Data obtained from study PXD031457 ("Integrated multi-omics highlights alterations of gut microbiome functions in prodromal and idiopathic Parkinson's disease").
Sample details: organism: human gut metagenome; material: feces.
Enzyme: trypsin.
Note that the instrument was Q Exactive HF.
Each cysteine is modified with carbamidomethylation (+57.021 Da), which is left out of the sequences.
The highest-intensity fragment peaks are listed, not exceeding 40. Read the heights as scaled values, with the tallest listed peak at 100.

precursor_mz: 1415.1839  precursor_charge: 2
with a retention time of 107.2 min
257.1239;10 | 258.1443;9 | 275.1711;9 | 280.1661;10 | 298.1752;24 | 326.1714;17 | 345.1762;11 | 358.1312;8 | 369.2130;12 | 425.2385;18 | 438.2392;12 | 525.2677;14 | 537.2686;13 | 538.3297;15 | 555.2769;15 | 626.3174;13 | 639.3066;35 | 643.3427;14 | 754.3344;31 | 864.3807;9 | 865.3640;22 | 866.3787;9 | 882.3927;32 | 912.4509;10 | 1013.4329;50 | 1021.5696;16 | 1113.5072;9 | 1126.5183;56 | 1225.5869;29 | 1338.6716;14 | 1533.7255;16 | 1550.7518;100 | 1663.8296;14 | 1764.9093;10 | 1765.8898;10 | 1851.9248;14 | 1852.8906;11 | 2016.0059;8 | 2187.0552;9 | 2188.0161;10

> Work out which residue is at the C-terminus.
Lysine, written K.

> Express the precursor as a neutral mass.
M = (m/z − 1.00728) × 2 = 2828.353 Da.

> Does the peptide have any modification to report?
No, there is none to report.

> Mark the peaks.
257.1239  internal AAN
258.1443  y2-NH3
275.1711  y2
298.1752  b3-H2O
326.1714  internal LPD
345.1762  internal TTAA
369.2130  b4-H2O
425.2385  internal PDIV
438.2392  y3
525.2677  y4
555.2769  b6-NH3
626.3174  b7-NH3
639.3066  y5
643.3427  b7
754.3344  y6
864.3807  y7-H2O
865.3640  y7-NH3
882.3927  y7
1013.4329  y8
1126.5183  y9
1225.5869  y10
1338.6716  y11
1533.7255  y13-NH3
1550.7518  y13
1663.8296  y14
1764.9093  y15
1851.9248  y16
2187.0552  y19

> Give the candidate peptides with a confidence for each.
{"LTTAANAGDYSTLPDIVLMQDNSYQK": "firm"}

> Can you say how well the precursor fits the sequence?
Computed m/z 1415.1842, giving -0.2 ppm error.

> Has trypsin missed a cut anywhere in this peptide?
Count: 0.

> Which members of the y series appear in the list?
y2, y3, y4, y5, y6, y7, y8, y9, y10, y11, y13, y14, y15, y16 and y19.